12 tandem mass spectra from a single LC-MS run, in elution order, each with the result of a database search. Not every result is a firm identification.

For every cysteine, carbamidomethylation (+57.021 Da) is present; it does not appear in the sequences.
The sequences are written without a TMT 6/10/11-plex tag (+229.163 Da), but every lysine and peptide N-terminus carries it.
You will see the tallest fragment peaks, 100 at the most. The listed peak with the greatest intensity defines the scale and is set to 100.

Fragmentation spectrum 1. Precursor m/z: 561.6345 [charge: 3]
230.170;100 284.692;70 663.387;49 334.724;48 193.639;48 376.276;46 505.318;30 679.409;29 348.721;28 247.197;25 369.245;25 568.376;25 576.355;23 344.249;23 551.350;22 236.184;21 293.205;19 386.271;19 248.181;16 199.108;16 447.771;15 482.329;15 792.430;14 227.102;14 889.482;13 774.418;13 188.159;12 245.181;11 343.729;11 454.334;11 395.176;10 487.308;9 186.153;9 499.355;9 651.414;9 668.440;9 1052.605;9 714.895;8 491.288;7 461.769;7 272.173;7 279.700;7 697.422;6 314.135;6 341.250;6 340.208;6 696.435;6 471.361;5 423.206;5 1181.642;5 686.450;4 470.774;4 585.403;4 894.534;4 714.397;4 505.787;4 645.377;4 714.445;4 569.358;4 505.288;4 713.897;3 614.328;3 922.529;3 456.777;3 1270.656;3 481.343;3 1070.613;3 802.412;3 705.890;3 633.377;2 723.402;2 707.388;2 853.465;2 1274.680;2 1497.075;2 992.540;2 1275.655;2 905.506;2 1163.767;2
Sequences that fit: {"RLS[+79.9663]QPESAEK": 0.99}
PTMs: phosphorylation on S3 | Mass error: +0.6 ppm | Bonds covered: 8 of 9 | Source protein: Apoptotic chromatin condensation inducer in the nucleus (ACIN1, Q9UKV3)
Ion assignments: [(193.64, "b1^2"), (199.11, "PE-CO internal"), (227.10, "PE internal"), (230.17, "whole tag"), (284.69, "b3-H3PO4^2"), (314.14, "PES internal"), (348.72, "b4-H3PO4^2"), (376.28, "y1"), (386.27, "b1"), (461.77, "b6-H3PO4^2"), (471.36, "a2"), (481.34, "b2-H2O"), (482.33, "b2-NH3"), (487.31, "y2-H2O"), (499.36, "b2"), (505.29, "b7-H3PO4^2"), (505.32, "y2"), (505.79, "b7-H3PO4^2+i"), (568.38, "b3-H3PO4"), (576.36, "y3"), (645.38, "y4-H2O"), (663.39, "y4"), (696.44, "b4-H3PO4"), (774.42, "y5-H2O"), (792.43, "y5"), (889.48, "y6"), (922.53, "b6-H3PO4")]

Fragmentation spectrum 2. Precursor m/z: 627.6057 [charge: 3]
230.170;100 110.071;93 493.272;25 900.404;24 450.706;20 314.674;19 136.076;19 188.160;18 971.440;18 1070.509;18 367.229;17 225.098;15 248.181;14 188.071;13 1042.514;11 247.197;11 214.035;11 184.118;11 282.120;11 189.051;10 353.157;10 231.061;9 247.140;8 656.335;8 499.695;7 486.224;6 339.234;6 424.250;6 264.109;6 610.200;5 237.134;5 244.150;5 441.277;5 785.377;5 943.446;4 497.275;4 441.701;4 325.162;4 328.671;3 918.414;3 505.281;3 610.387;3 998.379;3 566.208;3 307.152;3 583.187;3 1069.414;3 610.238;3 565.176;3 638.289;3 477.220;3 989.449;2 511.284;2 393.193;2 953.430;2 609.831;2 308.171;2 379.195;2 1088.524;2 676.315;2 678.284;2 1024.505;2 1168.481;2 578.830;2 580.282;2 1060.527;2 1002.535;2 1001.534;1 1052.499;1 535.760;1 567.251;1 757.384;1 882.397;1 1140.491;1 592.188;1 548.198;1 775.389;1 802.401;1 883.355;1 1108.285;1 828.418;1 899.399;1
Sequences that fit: {"HGS[+79.9663]YEDAVHSGALND": 0.99}
PTMs: phosphorylation on S3 | Mass error: +0.6 ppm | Bonds covered: 6 of 14 | Source protein: T-complex protein 1 subunit alpha (TCP1, P17987)
Ion assignments: [(110.07, "imm. H"), (136.08, "imm. Y"), (184.12, "b1^2"), (225.10, "HS internal"), (230.17, "whole tag"), (231.06, "y2-NH3"), (237.13, "VH internal"), (247.14, "b3-H3PO4^2"), (264.11, "HSG-H2O internal"), (282.12, "HSG internal"), (308.17, "AVH internal"), (328.67, "b4-H3PO4^2"), (339.23, "a1"), (353.16, "HSGA internal"), (367.23, "b1"), (393.19, "b5-H3PO4^2"), (424.25, "b2"), (450.71, "b6-H3PO4^2"), (486.22, "b7-H3PO4^2"), (493.27, "b3-H3PO4"), (499.70, "b6^2"), (535.76, "b8-H3PO4^2"), (656.34, "b4-H3PO4"), (676.32, "b11-H3PO4^2"), (785.38, "b5-H3PO4"), (883.36, "b5"), (900.40, "b6-H3PO4"), (971.44, "b7-H3PO4"), (998.38, "b6"), (1069.41, "b7"), (1070.51, "b8-H3PO4"), (1140.49, "a8"), (1168.48, "b8")]

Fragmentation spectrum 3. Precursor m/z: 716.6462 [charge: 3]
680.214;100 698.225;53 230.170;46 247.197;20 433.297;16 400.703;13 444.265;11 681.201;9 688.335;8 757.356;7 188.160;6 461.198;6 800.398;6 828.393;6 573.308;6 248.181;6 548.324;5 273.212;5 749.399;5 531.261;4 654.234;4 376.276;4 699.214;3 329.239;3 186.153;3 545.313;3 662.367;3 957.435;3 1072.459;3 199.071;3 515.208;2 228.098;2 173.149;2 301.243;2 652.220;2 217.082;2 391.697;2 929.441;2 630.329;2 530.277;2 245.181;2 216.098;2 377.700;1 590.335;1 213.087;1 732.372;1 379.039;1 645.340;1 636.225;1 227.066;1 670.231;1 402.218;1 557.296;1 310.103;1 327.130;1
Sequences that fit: {"VDEDS[+79.9663]AEDTQSNDGK": 0.90}
PTMs: phosphorylation on S5 | Mass error: -6.6 ppm | Bonds covered: 9 of 14 | Source protein: STE20-like serine/threonine-protein kinase (SLK, Q9H2G2)
Ion assignments: [(230.17, "whole tag"), (301.24, "a1"), (329.24, "b1"), (376.28, "y1"), (433.30, "y2"), (444.27, "b2"), (545.31, "a3"), (548.32, "y3"), (573.31, "b3"), (645.34, "y4-NH3"), (662.37, "y4"), (688.34, "b4"), (732.37, "y5-NH3"), (749.40, "y5"), (757.36, "b5-H3PO4"), (828.39, "b6-H3PO4"), (957.44, "b7-H3PO4"), (1072.46, "b8-H3PO4")]

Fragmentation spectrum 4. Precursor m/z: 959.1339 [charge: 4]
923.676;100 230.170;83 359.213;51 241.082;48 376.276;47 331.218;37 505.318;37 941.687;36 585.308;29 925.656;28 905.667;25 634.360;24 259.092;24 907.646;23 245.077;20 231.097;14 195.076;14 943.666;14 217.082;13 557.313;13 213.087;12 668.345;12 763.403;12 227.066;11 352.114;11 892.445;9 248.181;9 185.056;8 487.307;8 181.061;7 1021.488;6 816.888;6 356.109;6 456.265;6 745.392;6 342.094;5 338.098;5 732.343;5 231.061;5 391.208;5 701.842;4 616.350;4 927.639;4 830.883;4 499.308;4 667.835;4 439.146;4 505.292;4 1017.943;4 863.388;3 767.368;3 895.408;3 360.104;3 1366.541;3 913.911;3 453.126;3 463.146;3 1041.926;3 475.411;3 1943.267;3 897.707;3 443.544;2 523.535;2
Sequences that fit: {"EPEM[+15.9949]PGPREES[+79.9663]EEEEDEDDEEEEEEEK": 0.90}
PTMs: oxidation on M4 and phosphorylation on S11 | Mass error: -0.5 ppm | Bonds covered: 10 of 26 | Source protein: Protein DEK (DEK, P35659)
Ion assignments: [(230.17, "whole tag"), (331.22, "a1"), (342.09, "DED-H2O internal"), (359.21, "b1"), (360.10, "DED internal"), (376.28, "y1"), (456.27, "b2"), (487.31, "y2-H2O"), (505.32, "y2"), (557.31, "a3"), (585.31, "b3"), (616.35, "y3-H2O"), (634.36, "y3"), (668.35, "b4-CH4SO"), (732.34, "b4"), (745.39, "y4-H2O"), (763.40, "y4"), (892.45, "y5"), (1021.49, "y6")]

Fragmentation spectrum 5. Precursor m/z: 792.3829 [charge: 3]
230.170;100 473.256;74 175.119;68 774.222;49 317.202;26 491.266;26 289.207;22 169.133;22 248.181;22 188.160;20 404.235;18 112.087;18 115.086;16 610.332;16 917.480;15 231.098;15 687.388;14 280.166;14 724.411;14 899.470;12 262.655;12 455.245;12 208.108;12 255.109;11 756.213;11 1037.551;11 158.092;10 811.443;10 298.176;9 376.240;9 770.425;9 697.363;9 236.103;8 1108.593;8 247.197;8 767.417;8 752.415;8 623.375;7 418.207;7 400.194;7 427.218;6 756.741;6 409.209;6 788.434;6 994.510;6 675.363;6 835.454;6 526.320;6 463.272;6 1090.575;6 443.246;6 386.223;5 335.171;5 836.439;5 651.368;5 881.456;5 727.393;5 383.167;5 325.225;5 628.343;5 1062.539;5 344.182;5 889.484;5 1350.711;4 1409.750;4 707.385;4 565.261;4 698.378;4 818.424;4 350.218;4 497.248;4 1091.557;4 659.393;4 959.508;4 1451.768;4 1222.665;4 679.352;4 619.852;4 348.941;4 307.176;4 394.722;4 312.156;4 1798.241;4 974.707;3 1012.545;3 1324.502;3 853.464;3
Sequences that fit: {"SSSPVTELAS[+79.9663]RS[+79.9663]PIRQDR": 0.98}
PTMs: phosphorylation on S10 and phosphorylation on S12 | Mass error: +1.0 ppm | Bonds covered: 8 of 17 | Source protein: Serine/arginine repetitive matrix protein 2 (SRRM2, Q9UQ35)
Ion assignments: [(112.09, "imm. R-NH3"), (158.09, "y1-NH3"), (175.12, "y1"), (230.17, "whole tag"), (280.17, "PVT-H2O internal"), (289.21, "a1"), (298.18, "PVT internal"), (317.20, "b1"), (344.18, "TEL internal"), (376.24, "a2"), (386.22, "b2-H2O"), (400.19, "y3-H2O"), (404.24, "b2"), (418.21, "y3"), (427.22, "PVTE internal"), (463.27, "a3"), (473.26, "b3-H2O"), (491.27, "b3"), (610.33, "PIRQD internal"), (659.39, "a5"), (687.39, "b5"), (767.42, "y6-NH3"), (770.43, "b6-H2O"), (788.43, "b6"), (853.46, "y7-H3PO4"), (889.48, "a7"), (899.47, "b7-H2O"), (917.48, "b7"), (994.51, "b16-H3PO4^2"), (1012.55, "b8-H2O")]

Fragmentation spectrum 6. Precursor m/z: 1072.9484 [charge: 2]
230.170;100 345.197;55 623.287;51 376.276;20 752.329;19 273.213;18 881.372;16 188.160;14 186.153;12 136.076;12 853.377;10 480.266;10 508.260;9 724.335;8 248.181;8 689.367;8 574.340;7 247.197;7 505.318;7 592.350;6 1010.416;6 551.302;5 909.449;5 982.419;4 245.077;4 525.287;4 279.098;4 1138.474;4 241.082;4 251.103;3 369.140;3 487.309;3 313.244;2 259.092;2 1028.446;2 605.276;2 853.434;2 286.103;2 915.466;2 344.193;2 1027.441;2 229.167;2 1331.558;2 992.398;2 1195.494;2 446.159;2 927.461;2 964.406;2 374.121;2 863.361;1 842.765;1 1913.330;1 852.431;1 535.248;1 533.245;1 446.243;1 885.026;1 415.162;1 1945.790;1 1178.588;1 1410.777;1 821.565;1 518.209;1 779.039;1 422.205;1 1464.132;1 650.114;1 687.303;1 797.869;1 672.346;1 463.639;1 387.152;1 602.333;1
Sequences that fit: {"DYDEEEQGYDS[+79.9663]EK": 0.99}
PTMs: phosphorylation on S11 | Mass error: -2.5 ppm | Bonds covered: 10 of 12 | Source protein: Serine/arginine-rich splicing factor 11 (SRSF11, Q05519)
Ion assignments: [(136.08, "imm. Y"), (230.17, "whole tag"), (241.08, "EE-H2O internal"), (245.08, "DE internal"), (251.10, "YD-CO internal"), (259.09, "EE internal"), (279.10, "YD internal"), (345.20, "b1"), (369.14, "EEQ-H2O internal"), (374.12, "DEE internal"), (376.28, "y1"), (387.15, "EEQ internal"), (480.27, "a2"), (487.31, "y2-H2O"), (505.32, "y2"), (508.26, "b2"), (574.34, "y3-H3PO4"), (605.28, "b3-H2O"), (623.29, "b3"), (689.37, "y4-H3PO4"), (724.34, "a4"), (752.33, "b4"), (852.43, "y5-H3PO4"), (853.38, "a5"), (863.36, "b5-H2O"), (881.37, "b5"), (909.45, "y6-H3PO4"), (982.42, "a6"), (992.40, "b6-H2O"), (1010.42, "b6"), (1138.47, "b7"), (1195.49, "b8")]

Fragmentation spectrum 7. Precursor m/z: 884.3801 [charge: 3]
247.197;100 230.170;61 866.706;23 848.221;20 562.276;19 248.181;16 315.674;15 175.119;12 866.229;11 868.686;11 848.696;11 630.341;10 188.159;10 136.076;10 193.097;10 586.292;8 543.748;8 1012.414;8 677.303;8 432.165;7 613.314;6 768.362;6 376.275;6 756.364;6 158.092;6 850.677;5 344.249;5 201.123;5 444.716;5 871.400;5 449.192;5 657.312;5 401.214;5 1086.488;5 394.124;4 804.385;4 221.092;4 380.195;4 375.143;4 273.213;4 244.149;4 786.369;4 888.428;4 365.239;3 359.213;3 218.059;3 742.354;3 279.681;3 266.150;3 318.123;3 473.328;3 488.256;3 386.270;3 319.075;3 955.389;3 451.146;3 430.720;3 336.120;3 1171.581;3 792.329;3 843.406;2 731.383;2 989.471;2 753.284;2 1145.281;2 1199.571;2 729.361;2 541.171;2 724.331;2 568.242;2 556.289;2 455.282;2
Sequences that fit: {"REDEEES[+79.9663]LNEVGYDDIGGCR": 0.99}
PTMs: phosphorylation on S7 | Mass error: +4.8 ppm | Bonds covered: 11 of 19 | Source protein: Transitional endoplasmic reticulum ATPase (VCP, P55072)
Ion assignments: [(136.08, "imm. Y"), (158.09, "y1-NH3"), (175.12, "y1"), (230.17, "whole tag"), (315.67, "b3^2"), (318.12, "y2-NH3"), (336.12, "GYD internal"), (375.14, "y3-NH3"), (380.20, "b4^2"), (386.27, "b1"), (394.12, "YDD internal"), (432.17, "y4-NH3"), (444.72, "b5^2"), (449.19, "y4"), (451.15, "GYDD internal"), (543.75, "b7-H3PO4^2"), (562.28, "y5"), (613.31, "b3-NH3"), (630.34, "b3"), (657.31, "b9-H3PO4^2"), (677.30, "y6"), (742.35, "b4-NH3"), (792.33, "y7"), (871.40, "b5-NH3"), (888.43, "b5"), (955.39, "y8"), (1012.41, "y9"), (1086.49, "b7-H3PO4"), (1199.57, "b8-H3PO4")]

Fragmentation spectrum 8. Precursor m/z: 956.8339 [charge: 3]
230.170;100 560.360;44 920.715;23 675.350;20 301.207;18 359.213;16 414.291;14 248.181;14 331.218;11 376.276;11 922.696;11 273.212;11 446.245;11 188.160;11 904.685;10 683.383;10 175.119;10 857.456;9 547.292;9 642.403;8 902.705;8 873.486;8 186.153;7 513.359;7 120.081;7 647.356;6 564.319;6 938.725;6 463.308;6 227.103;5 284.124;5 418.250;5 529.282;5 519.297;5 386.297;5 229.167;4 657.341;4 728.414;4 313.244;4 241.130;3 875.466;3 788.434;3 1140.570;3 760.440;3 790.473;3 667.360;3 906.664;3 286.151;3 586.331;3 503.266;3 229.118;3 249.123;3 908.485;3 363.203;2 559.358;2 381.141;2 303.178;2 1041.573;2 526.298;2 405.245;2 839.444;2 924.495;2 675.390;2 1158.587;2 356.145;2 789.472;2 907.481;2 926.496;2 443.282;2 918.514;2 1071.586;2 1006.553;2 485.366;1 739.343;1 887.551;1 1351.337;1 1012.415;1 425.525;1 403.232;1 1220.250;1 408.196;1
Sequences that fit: {"ESTQLSPADLT[+79.9663]EGKPTDPSK": 0.75, "ESTQLS[+79.9663]PADLTEGKPTDPSK": 0.20}
Same sequence; the site is what is uncertain.
Source protein: RNA cytosine C(5)-methyltransferase NSUN2 (NSUN2, Q08J23)
Ion assignments for the first candidate: [(230.17, "whole tag"), (284.12, "PAD internal"), (331.22, "a1"), (359.21, "b1"), (376.28, "y1"), (418.25, "a2"), (446.25, "b2"), (463.31, "y2"), (519.30, "a3"), (529.28, "b3-H2O"), (547.29, "b3"), (560.36, "y3"), (647.36, "a4"), (657.34, "b4-H2O"), (675.35, "b4"), (675.39, "y4"), (760.44, "a5"), (788.43, "b5"), (857.46, "b6-H2O"), (873.49, "y6"), (875.47, "b6"), (1140.57, "b9-H2O"), (1158.59, "b9")]

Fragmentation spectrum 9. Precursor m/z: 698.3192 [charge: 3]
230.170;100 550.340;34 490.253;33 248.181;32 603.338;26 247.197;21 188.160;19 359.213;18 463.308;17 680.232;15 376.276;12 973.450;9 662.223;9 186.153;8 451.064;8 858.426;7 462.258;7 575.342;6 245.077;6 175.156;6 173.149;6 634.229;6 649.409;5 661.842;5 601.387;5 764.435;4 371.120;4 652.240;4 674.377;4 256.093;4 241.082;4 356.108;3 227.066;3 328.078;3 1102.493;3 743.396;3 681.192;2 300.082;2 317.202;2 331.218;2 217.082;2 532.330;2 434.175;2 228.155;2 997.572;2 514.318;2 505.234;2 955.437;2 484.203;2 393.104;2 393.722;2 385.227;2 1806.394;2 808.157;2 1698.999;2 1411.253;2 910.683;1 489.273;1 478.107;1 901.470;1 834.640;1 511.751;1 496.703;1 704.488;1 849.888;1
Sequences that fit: {"EMLAS[+79.9663]DDEEDVSSK": 0.99}
PTMs: phosphorylation on S5 | Mass error: +1.6 ppm | Bonds covered: 9 of 13 | Source protein: Nexilin (NEXN, Q0ZGT2)
Ion assignments: [(230.17, "whole tag"), (331.22, "a1"), (359.21, "b1"), (376.28, "y1"), (462.26, "a2"), (463.31, "y2"), (490.25, "b2"), (532.33, "y3-H2O"), (550.34, "y3"), (575.34, "a3"), (603.34, "b3"), (649.41, "y4"), (674.38, "b4"), (743.40, "b5-H3PO4"), (764.44, "y5"), (858.43, "b6-H3PO4"), (973.45, "b7-H3PO4"), (1102.49, "b8-H3PO4")]

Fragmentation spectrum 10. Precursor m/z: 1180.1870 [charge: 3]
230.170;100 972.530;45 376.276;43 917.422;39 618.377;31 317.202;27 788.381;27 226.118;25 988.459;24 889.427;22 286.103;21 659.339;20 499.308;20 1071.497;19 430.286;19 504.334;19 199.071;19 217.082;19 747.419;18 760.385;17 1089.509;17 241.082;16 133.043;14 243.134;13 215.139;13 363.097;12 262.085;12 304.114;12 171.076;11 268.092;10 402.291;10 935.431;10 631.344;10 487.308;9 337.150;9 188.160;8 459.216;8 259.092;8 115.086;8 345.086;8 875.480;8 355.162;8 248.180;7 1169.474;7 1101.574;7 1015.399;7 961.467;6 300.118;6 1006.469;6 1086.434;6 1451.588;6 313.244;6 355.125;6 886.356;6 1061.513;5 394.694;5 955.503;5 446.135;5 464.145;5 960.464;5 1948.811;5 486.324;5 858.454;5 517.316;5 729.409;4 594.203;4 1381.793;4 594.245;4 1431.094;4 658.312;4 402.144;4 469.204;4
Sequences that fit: {"SIS[+79.9663]CEEATCSDTSESILEEEPQENQK": 0.99}
PTMs: phosphorylation on S3 | Mass error: -0.7 ppm | Bonds covered: 12 of 25 | Source protein: Unconventional prefoldin RPB5 interactor 1 (URI1, O94763)
Ion assignments: [(133.04, "imm. C(cam)"), (199.07, "DT-H2O internal"), (215.14, "LE-CO internal"), (217.08, "DT internal"), (226.12, "PQ internal"), (230.17, "whole tag"), (241.08, "EE-H2O internal"), (243.13, "LE internal"), (259.09, "EE internal"), (262.09, "TC internal"), (286.10, "SDT-H2O internal"), (304.11, "SDT internal"), (317.20, "b1"), (337.15, "EPQ-H2O internal"), (345.09, "CSD-H2O internal"), (355.16, "EPQ internal"), (363.10, "CSD internal"), (376.28, "y1"), (402.29, "a2"), (430.29, "b2"), (464.15, "TCSD internal"), (469.20, "PQEN internal"), (486.32, "y2-H2O"), (487.31, "y2-NH3"), (499.31, "b3-H3PO4"), (504.33, "y2"), (618.38, "y3"), (659.34, "b4-H3PO4"), (729.41, "y4-H2O"), (747.42, "y4"), (788.38, "b5-H3PO4"), (858.45, "y5-NH3"), (875.48, "y5"), (886.36, "b5"), (917.42, "b6-H3PO4"), (955.50, "y6-NH3"), (972.53, "y6"), (988.46, "b7-H3PO4"), (1015.40, "b6"), (1086.43, "b7"), (1089.51, "b8-H3PO4"), (1101.57, "y7"), (1169.47, "b8-H2O"), (1451.59, "b11-H3PO4")]

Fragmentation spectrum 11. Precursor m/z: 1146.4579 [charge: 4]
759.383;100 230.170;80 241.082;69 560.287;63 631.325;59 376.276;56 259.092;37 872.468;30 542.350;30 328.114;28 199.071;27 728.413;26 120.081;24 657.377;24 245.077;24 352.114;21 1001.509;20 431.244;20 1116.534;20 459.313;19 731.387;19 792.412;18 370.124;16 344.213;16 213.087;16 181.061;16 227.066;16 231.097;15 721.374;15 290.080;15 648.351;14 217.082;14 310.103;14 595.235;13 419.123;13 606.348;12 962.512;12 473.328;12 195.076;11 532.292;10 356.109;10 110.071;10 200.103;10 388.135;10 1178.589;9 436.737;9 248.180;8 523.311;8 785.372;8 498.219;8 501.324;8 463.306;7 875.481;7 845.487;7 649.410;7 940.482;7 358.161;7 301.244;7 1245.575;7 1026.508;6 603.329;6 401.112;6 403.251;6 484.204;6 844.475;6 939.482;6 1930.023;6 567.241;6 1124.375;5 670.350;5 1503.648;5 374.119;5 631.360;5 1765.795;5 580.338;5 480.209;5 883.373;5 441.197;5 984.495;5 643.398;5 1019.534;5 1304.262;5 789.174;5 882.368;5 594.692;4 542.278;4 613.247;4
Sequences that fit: {"NSEAQLEDEEEEEEDGLSEECEEEESES[+79.9663]FADM[+15.9949]M[+15.9949]K": 0.30, "NSEAQLEDEEEEEEDGLSEECEEEES[+79.9663]ESFADM[+15.9949]M[+15.9949]K": 0.30, "NSEAQLEDEEEEEEDGLS[+79.9663]EECEEEESESFADM[+15.9949]M[+15.9949]K": 0.30}
Same sequence; the site is what is uncertain.
Source protein: Pseudouridylate synthase 7 homolog (PUS7, Q96PZ0)
Ion assignments for the first candidate: [(120.08, "imm. F"), (230.17, "whole tag"), (344.21, "b1"), (356.11, "EDE-H2O internal"), (358.16, "LED internal"), (370.12, "EEE-H2O internal"), (374.12, "EDE internal"), (376.28, "y1"), (388.14, "EEE internal"), (401.11, "EEC-H2O internal"), (403.25, "a2"), (419.12, "EEC internal"), (431.24, "b2"), (459.31, "y2-CH4SO"), (523.31, "y2"), (532.29, "a3"), (542.28, "b3-H2O"), (560.29, "b3"), (603.33, "a4"), (606.35, "y3-CH4SO"), (631.33, "b4"), (670.35, "y3"), (721.37, "y4-CH4SO"), (731.39, "a5"), (759.38, "b5"), (785.37, "y4"), (792.41, "y5-CH4SO"), (844.48, "a6"), (872.47, "b6"), (939.48, "y6-CH4SO"), (940.48, "y6-CH4SO+i"), (1001.51, "b7"), (1116.53, "b8"), (1245.58, "b9")]

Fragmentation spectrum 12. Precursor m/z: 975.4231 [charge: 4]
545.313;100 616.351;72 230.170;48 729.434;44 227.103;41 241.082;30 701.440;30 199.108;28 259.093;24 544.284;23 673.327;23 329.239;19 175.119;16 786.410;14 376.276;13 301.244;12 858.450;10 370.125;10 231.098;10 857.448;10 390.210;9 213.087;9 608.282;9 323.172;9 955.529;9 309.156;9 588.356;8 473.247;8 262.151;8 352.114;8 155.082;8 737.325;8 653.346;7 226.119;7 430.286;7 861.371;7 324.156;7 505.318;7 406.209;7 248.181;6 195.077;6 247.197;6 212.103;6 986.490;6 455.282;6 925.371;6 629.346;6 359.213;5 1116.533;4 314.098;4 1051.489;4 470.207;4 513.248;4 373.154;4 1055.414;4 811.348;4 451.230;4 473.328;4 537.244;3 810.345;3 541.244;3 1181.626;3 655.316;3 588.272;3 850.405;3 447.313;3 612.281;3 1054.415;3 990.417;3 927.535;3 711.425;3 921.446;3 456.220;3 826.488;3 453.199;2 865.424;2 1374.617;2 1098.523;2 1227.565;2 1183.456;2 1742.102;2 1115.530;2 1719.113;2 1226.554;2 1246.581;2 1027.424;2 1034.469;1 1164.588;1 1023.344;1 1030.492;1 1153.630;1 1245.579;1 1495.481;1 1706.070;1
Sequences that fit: {"VTDALPEPEPPGAM[+15.9949]AAS[+79.9663]EDEEEEEEALEAM[+15.9949]QSR": 0.98}
PTMs: oxidation on M14, phosphorylation on S17 and oxidation on M30 | Mass error: +2.5 ppm | Bonds covered: 16 of 32 | Source protein: Charged multivesicular body protein 3 (CHMP3, Q9Y3E7)
Ion assignments: [(175.12, "y1"), (226.12, "PGA internal"), (230.17, "whole tag"), (262.15, "y2"), (301.24, "a1"), (323.17, "PPGA internal"), (324.16, "PEP internal"), (329.24, "b1"), (373.15, "PGAM[+15.9949] internal"), (390.21, "y3"), (430.29, "b2"), (453.20, "PEPE internal"), (470.21, "PPGAM[+15.9949] internal"), (473.25, "y4-CH4SO"), (537.24, "y4"), (541.24, "PPGAM[+15.9949]A internal"), (544.28, "y5-CH4SO"), (545.31, "b3"), (588.36, "a4"), (608.28, "y5"), (616.35, "b4"), (673.33, "y6-CH4SO"), (701.44, "a5"), (711.43, "b5-H2O"), (729.43, "b5"), (737.33, "y6"), (786.41, "y7-CH4SO"), (826.49, "b6"), (850.41, "y7"), (857.45, "y8-CH4SO"), (858.45, "y8-CH4SO+i"), (921.45, "y8"), (927.54, "a7"), (955.53, "b7"), (986.49, "y9-CH4SO"), (1115.53, "y10-CH4SO"), (1153.63, "a9"), (1181.63, "b9")]

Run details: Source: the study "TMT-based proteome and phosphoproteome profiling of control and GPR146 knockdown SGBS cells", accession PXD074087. The origin of the sample is Homo sapiens. Digestion protease: trypsin. The fragmentation method was HCD, and the measurements were made on Orbitrap Fusion Lumos.